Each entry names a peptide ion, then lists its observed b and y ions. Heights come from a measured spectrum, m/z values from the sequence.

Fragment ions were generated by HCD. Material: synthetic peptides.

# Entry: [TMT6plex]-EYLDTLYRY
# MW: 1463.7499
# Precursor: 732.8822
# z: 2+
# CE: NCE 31
质荷比,相对强度,归属
1127.58,130,b7
1106.55,260,y8
964.52,370,b6
943.49,120,y7
851.43,340,b5
830.40,70,y6
750.39,999,b4
715.38,929,y5
642.35,310,b8 2+
635.36,120,b3
614.33,30,y4
522.28,120,b2
501.25,40,y3
359.21,190,b1
338.18,40,y2
182.08,40,y1

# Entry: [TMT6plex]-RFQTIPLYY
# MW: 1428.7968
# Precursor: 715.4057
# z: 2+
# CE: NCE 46
质荷比,相对强度,归属
1085.67,67,b7
972.58,108,b6
875.53,364,b5
762.45,999,b4
661.40,459,b3
533.34,526,b2
486.80,297,b6 2+
438.27,324,b5 2+
386.27,554,b1
381.73,891,b4 2+
345.14,270,y2
182.08,310,y1

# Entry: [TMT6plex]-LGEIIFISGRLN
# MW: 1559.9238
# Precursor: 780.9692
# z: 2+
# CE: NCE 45
质荷比,相对强度,归属
1315.79,20,b10
1218.68,30,y11
1159.69,20,b9
1032.62,30,y9
919.54,50,y8
902.55,240,b6
806.45,30,y7
755.49,579,b5
659.38,40,y6
658.40,70,b10 2+
642.40,809,b4
546.30,50,y5
529.32,999,b3
402.25,20,y3
400.28,210,b2
343.25,250,b1
246.14,70,y2
133.06,90,y1

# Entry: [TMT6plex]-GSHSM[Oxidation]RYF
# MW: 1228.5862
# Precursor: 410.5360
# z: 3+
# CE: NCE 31
质荷比,相对强度,归属
719.32,203,y5
632.29,67,y4
598.31,40,b4
511.28,175,b3
485.25,162,y3
374.22,999,b2
329.15,67,y2
299.66,149,b4 2+
287.19,175,b1
256.14,554,b3 2+
166.09,162,y1

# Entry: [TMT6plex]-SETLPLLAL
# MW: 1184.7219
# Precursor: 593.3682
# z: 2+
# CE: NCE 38
质荷比,相对强度,归属
983.60,40,b7
870.51,769,b6
869.53,30,y8
757.43,120,b5
660.38,999,b4
547.29,210,b3
446.24,60,b2
317.20,20,b1
203.14,140,y2
132.10,110,y1

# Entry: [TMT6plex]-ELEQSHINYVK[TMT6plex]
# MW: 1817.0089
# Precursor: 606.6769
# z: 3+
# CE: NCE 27
质荷比,相对强度,归属
953.49,50,b6
865.53,200,y5
816.43,190,b5
752.45,679,y4
729.40,70,b4
721.88,60,b10 2+
672.34,250,b9 2+
638.41,290,y3
601.34,749,b3
590.81,559,b8 2+
545.32,30,y7 2+
533.79,480,b7 2+
501.80,80,y6 2+
477.25,999,b6 2+
475.34,270,y2
376.28,400,y1
359.21,20,b1

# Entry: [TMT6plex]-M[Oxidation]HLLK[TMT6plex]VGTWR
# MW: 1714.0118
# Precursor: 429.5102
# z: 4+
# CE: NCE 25
质荷比,相对强度,归属
627.35,38,b3
618.34,135,y5
601.38,211,y8 2+
544.84,999,y7 2+
519.27,192,y4
514.26,403,b2
488.30,653,y6 2+
462.25,38,y3
401.26,19,y8 3+
399.59,58,b6 3+
377.21,19,b1
370.72,58,b4 2+
366.57,154,b5 3+
314.18,211,b3 2+
257.64,192,b2 2+
175.12,38,y1

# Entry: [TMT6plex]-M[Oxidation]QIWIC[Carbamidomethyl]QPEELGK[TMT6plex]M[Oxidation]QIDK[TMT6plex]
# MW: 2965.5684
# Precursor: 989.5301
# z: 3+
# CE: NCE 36
质荷比,相对强度,归属
1761.98,30,y11
1296.16,70,b17 2+
1293.76,70,y7
1231.66,50,y16 2+
1205.60,130,b7
1175.12,130,y15 2+
1082.08,60,y14 2+
1077.54,90,b6
1044.55,40,b13 2+
1025.54,120,y13 2+
945.52,50,y12 2+
917.51,190,b5
881.49,180,y11 2+
879.48,60,y5
804.43,220,b4
768.45,70,y9 2+
732.45,150,y4
703.93,100,y8 2+
647.38,70,y7 2+
618.87,30,y6 2+
618.35,280,b3
604.39,130,y3
505.26,200,b2
491.30,220,y2
377.21,150,b1
376.28,999,y1

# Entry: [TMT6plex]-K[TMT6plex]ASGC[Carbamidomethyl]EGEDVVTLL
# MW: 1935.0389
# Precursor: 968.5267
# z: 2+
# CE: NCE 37
质荷比,相对强度,归属
1392.68,30,b9
795.91,40,b11 2+
746.38,160,b10 2+
696.85,999,b9 2+
658.47,10,b2
639.33,80,b8 2+
587.43,30,b1
574.81,40,b7 2+
245.19,20,y2

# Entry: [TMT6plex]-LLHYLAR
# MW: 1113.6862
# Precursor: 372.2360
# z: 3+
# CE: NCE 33
质荷比,相对强度,归属
772.45,10,y6
659.36,50,y5
593.40,140,b3
522.30,659,y4
456.34,999,b2
386.73,10,y6 2+
378.73,30,b4 2+
359.24,440,y3
343.25,689,b1
330.18,100,y5 2+
297.20,130,b3 2+
261.66,10,y4 2+
246.16,160,y2
175.12,280,y1

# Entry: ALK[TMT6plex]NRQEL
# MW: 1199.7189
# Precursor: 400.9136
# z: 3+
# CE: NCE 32
质荷比,相对强度,归属
659.35,270,y5
565.35,190,y7 2+
535.32,280,b7 2+
508.81,999,y6 2+
470.80,240,b6 2+
406.77,240,b5 2+
185.13,140,b2
132.10,140,y1

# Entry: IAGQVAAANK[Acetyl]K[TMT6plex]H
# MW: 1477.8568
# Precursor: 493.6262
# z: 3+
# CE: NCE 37
质荷比,相对强度,归属
1109.66,70,y8
1010.59,360,y7
939.56,370,y6
868.52,370,y5
797.48,370,y4
683.44,220,y3
647.88,270,y10 2+
611.35,70,b7
513.33,809,y2
505.80,999,y7 2+
470.28,719,y6 2+
434.76,589,y5 2+
399.25,310,y4 2+
370.21,100,b4
342.22,130,y3 2+
242.15,190,b3
185.13,609,b2
156.08,709,y1

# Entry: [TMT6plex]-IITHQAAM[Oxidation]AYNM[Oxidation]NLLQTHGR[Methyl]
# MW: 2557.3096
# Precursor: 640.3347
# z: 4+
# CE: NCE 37
质荷比,相对强度,归属
1182.65,30,b9
964.58,70,b7
952.53,130,y8
893.54,100,b6
860.92,70,b13 2+
838.49,140,y7
822.50,130,b5
803.90,80,b12 2+
730.38,390,b11 2+
725.41,869,y6
694.44,370,b4
673.36,230,b10 2+
612.32,999,y5
607.31,30,y10 2+
591.83,859,b9 2+
557.39,440,b3
556.31,779,b8 2+
484.26,599,y4
482.79,579,b7 2+
456.34,200,b2
447.27,549,b6 2+
419.75,30,y7 2+
411.76,659,b5 2+
383.21,250,y3
363.21,70,y6 2+
347.73,210,b4 2+
343.25,150,b1
306.66,30,y5 2+
246.16,250,y2
242.63,20,y4 2+
192.11,60,y3 2+
189.13,170,y1